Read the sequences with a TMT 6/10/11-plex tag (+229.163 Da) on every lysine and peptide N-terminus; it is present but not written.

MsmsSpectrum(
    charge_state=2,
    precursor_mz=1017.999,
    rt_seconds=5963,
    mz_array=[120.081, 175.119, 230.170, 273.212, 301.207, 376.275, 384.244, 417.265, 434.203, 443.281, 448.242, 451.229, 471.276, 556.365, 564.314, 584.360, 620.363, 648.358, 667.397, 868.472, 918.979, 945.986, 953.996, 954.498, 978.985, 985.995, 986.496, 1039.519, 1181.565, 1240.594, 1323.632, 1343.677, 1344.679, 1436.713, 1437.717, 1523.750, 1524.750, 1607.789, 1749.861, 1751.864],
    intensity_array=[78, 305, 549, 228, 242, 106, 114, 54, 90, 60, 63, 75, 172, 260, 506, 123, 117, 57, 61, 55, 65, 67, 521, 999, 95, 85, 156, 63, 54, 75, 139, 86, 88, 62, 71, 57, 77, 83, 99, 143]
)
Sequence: AM[Oxidation]SIM[Oxidation]NSFVNDIFER (0.99)
Formula: C85[13C]4H140N21[15N]O28S2
Calculated monoisotopic mass: 2033.9753 Da
Source protein: Histone H2B (His2B, P02283)
Position in protein: 56-70
Fragment matches:
immonium F	120.081
y1	175.119
cleaved tag	230.170
a1	273.212
b1	301.207
b2-CH4SO	384.244
y3-NH3	434.203
b2	448.242
y3	451.229
b3-CH4SO	471.276
y4	564.314
b4-CH4SO	584.360
a4	620.363
b4	648.358
precursor-CH4SO 2+	985.995
precursor-CH4SO 2+ isotope	986.496
y8	1039.519
y10	1240.594
y11-CH4SO	1323.632
y12-CH4SO	1436.713
y12-CH4SO isotope	1437.717
y13-CH4SO	1523.750
y13-CH4SO isotope	1524.750

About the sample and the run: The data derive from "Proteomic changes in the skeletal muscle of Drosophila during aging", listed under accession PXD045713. The analysed material came from Drosophila melanogaster. Recorded for this sample: run type: fraction series; strain: w1118; material: thorax (skeletal muscle), male; mixed conditions: age 1 week and 8 weeks; fraction: 12. Cleavage enzyme: trypsin. Recorded with HCD fragmentation (instrument: Orbitrap Fusion).